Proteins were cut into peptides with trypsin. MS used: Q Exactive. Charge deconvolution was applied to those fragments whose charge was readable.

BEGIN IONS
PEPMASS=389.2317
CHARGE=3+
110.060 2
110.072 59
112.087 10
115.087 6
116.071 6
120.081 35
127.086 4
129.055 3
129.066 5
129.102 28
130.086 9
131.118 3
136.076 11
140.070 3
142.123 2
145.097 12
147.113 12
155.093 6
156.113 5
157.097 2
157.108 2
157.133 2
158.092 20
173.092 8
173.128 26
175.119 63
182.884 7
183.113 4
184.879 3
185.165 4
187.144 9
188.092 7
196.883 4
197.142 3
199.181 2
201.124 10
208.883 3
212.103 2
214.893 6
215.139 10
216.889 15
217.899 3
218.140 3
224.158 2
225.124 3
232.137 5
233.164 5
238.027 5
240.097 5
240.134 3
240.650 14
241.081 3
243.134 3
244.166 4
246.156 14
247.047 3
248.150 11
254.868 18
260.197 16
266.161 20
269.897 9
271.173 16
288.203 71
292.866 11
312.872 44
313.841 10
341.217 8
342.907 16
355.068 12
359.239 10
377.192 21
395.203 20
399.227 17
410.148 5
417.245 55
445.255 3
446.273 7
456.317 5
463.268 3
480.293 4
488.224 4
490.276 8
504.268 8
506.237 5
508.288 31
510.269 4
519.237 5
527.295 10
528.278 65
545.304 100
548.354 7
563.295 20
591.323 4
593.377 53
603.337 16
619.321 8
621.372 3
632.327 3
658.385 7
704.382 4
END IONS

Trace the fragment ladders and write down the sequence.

Since the precursor at m/z 389.2317 has charge 3+, its neutral mass is 1164.673 Da.

y series read C-terminus first; origin at water plus a proton (19.018):
y1 175.119: +156.101 = R
y2 288.203: +113.084 = L/I
y3 417.245: +129.042 = E
y4 545.304: +128.059 = Q
y5 658.385: +113.081 = L/I
From the end of the y ladder to the whole peptide (MH+): 507.30 = a gap that this step does not resolve

With a proton (1.007) as the starting point, the b ladder from the N-terminus reads:
b2 266.161: +265.154 = a mass that would fit H + K
b3 395.203: +129.042 = E
b4 508.288: +113.085 = L/I
b5 621.372: +113.084 = L/I

These steps get as far as <gap 265.154>ELLQELR, leaving the gaps open. L is written for L/I.

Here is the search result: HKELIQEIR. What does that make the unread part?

265.154: HK, 265.154 by calculation
Total: 1164.662 Da calculated, 1164.673 Da from the precursor.

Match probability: 0.90
Ions assigned: y(1) (175.12) | y(2) (288.20) | y(3) (417.25) | y(4) (545.30) | y(5) (658.39) | b(2) (266.16) | b(3) (395.20) | b(4) (508.29) | b(5) (621.37) | y(1)-H2O (157.11) | y(1)-NH3 (158.09) | y(2)-NH3 (271.17) | y(4)-H2O (527.30) | y(4)-NH3 (528.28) | b(2)-H2O (248.15) | b(3)-H2O (377.19) | b(4)-H2O (490.28) | a(4) (480.29) | a(5) (593.38) | internal EL-CO (215.14) | internal EL-H2O (225.12) | internal EL (243.13) | imm(H) (110.07) | imm(R-NH3) (112.09)